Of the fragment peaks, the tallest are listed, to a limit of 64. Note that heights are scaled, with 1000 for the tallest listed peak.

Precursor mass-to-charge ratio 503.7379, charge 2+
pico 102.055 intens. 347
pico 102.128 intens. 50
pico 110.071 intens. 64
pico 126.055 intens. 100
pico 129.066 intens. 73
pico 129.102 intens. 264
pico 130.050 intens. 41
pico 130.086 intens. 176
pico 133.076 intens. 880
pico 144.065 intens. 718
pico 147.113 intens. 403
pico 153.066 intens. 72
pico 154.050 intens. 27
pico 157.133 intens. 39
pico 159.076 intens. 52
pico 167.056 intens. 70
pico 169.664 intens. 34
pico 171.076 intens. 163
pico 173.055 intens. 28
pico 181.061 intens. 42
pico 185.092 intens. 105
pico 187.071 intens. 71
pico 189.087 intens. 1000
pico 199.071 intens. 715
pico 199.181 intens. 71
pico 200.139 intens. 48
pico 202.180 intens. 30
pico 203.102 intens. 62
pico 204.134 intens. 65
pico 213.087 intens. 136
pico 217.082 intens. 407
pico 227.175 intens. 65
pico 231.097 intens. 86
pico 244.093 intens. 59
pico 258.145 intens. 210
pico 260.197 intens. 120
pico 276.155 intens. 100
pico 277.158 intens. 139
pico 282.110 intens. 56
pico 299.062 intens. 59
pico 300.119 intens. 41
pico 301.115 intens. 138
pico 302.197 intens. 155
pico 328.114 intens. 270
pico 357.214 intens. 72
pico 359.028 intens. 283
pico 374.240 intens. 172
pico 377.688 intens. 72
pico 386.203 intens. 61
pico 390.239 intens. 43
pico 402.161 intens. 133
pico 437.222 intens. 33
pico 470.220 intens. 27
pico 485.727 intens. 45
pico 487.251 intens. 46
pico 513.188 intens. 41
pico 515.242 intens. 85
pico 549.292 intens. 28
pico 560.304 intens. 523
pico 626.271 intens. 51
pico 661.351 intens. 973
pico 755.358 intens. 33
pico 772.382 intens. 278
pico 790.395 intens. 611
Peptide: DTETGENIK
Certainty: very strong
Modified residues: none
Chemical formula: C40H67N11O19
Precursor error: -0.2 ppm
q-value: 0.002
From protein: Stress-70 protein, mitochondrial (hspa9, Q5XJ12)
Taxon: Danio rerio
Observed mass: 1005.461 Da
Peak annotations:
102.055 → imm E
129.102 → y1-18
130.086 → y1-17
147.113 → y1
159.076 → int TG
187.071 → int GE
189.087 → a2
199.071 → b2-18
203.102 → int TE-28
213.087 → int TE-18
217.082 → b2
231.097 → int TE
244.093 → int EN
260.197 → y2
301.115 → int GEN
328.114 → b3-18
357.214 → y3-17
374.240 → y3
402.161 → int TGEN
437.222 → y8-18^2
560.304 → y5
661.351 → y6
772.382 → y7-18
790.395 → y7

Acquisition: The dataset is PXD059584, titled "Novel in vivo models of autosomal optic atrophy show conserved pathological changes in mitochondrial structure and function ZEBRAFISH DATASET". The sample derives from Danio rerio. Conditions of this sample: material: larval heads. The digest was prepared with trypsin. Acquisition was done on Q Exactive. These are deconvoluted peaks, so an ion of higher charge, the precursor included, can appear at its 1+ m/z.